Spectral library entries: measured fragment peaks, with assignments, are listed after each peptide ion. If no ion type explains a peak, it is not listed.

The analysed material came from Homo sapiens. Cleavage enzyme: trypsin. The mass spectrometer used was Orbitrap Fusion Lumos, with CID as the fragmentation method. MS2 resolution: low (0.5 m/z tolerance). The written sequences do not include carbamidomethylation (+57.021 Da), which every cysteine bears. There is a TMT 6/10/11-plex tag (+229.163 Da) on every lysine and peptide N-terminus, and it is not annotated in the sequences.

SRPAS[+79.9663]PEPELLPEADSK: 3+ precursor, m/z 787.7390
355.73: 9 [b5-H3PO4++], 376.28: 22 [y1], 438.30: 24 [y6++], 463.26: 22 [y2],
468.91: 26 [b7-H3PO4++], 473.27: 14 [b2], 578.20: 13 [y3], 581.85: 11 [b9-H3PO4++],
630.74: 18 [b9++], 638.62: 21 [b10-H3PO4++], 687.39: 27 [b10++], 695.04: 71 [b11-H3PO4++],
729.37: 23 [y11++], 743.95: 100 [b11++], 778.41: 41 [y5], 779.36: 14 [y5 M+1],
856.84: 11 [b13++], 875.40: 94 [y6], 876.44: 18 [y6 M+1], 900.87: 13 [b15-H3PO4++],
988.61: 11 [y7], 1327.72: 27 [y10]
Conf.: 0.95